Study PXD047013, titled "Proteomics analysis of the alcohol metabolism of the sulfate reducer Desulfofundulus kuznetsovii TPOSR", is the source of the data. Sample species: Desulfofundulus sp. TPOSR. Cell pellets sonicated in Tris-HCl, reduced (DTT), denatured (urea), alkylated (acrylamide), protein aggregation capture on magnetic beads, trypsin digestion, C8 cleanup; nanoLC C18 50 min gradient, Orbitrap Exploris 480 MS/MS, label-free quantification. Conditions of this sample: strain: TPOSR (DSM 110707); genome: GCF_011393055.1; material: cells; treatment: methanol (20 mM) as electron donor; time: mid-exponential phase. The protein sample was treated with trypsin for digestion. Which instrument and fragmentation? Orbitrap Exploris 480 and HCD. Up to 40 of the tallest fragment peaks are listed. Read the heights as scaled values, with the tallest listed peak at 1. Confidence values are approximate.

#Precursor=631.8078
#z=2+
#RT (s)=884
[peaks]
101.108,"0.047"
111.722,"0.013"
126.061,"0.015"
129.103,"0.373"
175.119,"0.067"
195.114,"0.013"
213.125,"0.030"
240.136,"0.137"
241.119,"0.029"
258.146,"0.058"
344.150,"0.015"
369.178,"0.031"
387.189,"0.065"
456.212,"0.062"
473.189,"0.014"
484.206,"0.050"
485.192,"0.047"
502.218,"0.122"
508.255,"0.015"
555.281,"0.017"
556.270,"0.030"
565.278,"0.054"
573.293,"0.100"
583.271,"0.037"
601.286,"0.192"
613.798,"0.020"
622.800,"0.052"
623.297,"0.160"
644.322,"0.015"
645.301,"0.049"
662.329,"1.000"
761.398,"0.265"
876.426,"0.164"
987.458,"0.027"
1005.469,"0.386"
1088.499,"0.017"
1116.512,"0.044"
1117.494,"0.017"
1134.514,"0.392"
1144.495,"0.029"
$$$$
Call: KEEDVPGGFER (99%)
Modified residues: none
Formula: C54H83N15O20
Calculated mass: 1261.5939 Da
Mass error: +5.7 ppm
Explained intensity: 86%
Cleavages seen: 8 of 10
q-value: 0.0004
Precursor neutral mass: 1261.601 Da
Termini: one end was not made by the enzyme
Order not shown by the fragments: G8-E10
Ions assigned: 101.108 is a1 | 175.119 is y1 | 240.136 is b2-H2O | 241.119 is b2-NH3 | 258.146 is b2 | 369.178 is b3-H2O | 387.189 is b3 | 473.189 is internal-EEDV | 484.206 is b4-H2O | 485.192 is b4-NH3 | 502.218 is b4 | 508.255 is y4 | 565.278 is y5 | 573.293 is a5 | 583.271 is b5-H2O | 601.286 is b5 | 622.800 is p-H2O^2+ | 623.297 is p-NH3^2+ | 644.322 is y6-H2O | 645.301 is y6-NH3 | 662.329 is y6 | 761.398 is y7 | 876.426 is y8 | 987.458 is y9-H2O | 1005.469 is y9 | 1088.499 is b10 | 1116.512 is y10-H2O | 1117.494 is y10-NH3 | 1134.514 is y10